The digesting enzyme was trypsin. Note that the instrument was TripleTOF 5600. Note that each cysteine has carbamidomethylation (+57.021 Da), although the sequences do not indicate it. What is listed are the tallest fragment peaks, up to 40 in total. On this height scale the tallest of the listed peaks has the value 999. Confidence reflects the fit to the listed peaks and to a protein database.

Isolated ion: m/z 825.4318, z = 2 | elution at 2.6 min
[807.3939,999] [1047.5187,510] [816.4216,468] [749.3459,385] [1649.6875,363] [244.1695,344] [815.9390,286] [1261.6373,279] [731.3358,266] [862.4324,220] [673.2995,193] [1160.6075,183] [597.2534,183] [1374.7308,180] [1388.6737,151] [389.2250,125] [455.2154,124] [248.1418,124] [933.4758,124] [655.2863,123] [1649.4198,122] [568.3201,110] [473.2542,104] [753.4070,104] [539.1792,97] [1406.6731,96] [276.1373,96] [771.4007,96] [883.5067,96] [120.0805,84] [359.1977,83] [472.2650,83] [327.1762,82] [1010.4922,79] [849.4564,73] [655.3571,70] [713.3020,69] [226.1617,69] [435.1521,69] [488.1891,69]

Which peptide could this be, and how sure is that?
QFLTLNALNEFDPK
Confidence: 0.99
Alternatives: n/a

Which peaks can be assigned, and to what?
1047.52 → y9
816.42 → prec-H2O^2
749.35 → y6
244.17 → y2
1261.64 → y11
731.34 → y6-H2O
862.43 → y7
1160.61 → y10
1374.73 → y12
1388.67 → b12-H2O
389.23 → b3
248.14 → a2
933.48 → y8
1406.67 → b12
276.14 → b2
771.40 → b7-NH3
883.51 → b8-H2O
120.08 → immonium F
359.20 → y3
472.27 → b4-H2O

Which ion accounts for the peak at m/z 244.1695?
m/z 244.1695, ion y2, the last 2 residues (PK), charge 1+.

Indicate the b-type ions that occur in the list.
b2, b3 and b12.

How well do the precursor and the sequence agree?
Calculated m/z 825.4303 implies an error of +1.8 ppm.